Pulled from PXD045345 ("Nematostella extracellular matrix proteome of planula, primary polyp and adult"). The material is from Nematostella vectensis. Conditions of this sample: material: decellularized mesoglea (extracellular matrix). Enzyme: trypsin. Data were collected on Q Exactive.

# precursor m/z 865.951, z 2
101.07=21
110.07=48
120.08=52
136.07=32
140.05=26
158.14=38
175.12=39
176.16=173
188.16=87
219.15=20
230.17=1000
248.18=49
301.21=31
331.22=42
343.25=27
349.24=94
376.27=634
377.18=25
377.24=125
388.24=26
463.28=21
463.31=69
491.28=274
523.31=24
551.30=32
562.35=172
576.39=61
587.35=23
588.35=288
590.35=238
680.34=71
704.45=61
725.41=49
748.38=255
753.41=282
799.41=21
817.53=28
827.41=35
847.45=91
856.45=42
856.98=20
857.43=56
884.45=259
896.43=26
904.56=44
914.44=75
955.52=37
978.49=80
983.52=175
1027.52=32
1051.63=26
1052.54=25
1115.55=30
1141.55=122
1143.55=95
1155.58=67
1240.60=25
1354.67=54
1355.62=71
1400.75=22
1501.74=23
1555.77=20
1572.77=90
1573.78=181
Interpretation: (tmt)-FNVYMVC(cam)PDK(tmt) (confident, 99%)
Modifications: a TMT 6/10/11-plex tag on the N-terminus, carbamidomethylation on C7 and a TMT 6/10/11-plex tag on K10
Calculated monoisotopic mass: 1729.8937 Da
Matched intensity: 73%
Backbone bonds with an ion: 9 of 9
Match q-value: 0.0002
Species: Nematostella vectensis
Measured neutral mass: 1729.887 Da
Identified fragments:
101.07=21 "none"
110.07=48 "none"
120.08=52 "imm(F)"
136.07=32 "imm(Y)"
140.05=26 "none"
158.14=38 "none"
175.12=39 "none"
176.16=173 "none"
188.16=87 "none"
219.15=20 "none"
230.17=1000 "intact tag"
248.18=49 "none"
301.21=31 "none"
331.22=42 "none"
343.25=27 "none"
349.24=94 "a1"
376.27=634 "y1"
377.18=25 "internal-NVY"
377.24=125 "b1"
388.24=26 "none"
463.28=21 "none"
463.31=69 "none"
491.28=274 "b2"
523.31=24 "none"
551.30=32 "none"
562.35=172 "a3"
576.39=61 "none"
587.35=23 "none"
588.35=288 "y3"
590.35=238 "b3"
680.34=71 "none"
704.45=61 "none"
725.41=49 "a4"
748.38=255 "y4"
753.41=282 "b4"
799.41=21 "none"
817.53=28 "none"
827.41=35 "none"
847.45=91 "y5"
856.45=42 "a5"
856.98=20 "none"
857.43=56 "precursor-NH3 2+"
884.45=259 "b5"
896.43=26 "none"
904.56=44 "none"
914.44=75 "none"
955.52=37 "a6"
978.49=80 "y6"
983.52=175 "b6"
1027.52=32 "none"
1051.63=26 "none"
1052.54=25 "none"
1115.55=30 "a7"
1141.55=122 "y7"
1143.55=95 "b7"
1155.58=67 "none"
1240.60=25 "b8"
1354.67=54 "y9"
1355.62=71 "b9"
1400.75=22 "none"
1501.74=23 "none"
1555.77=20 "none"
1572.77=90 "none"
1573.78=181 "none"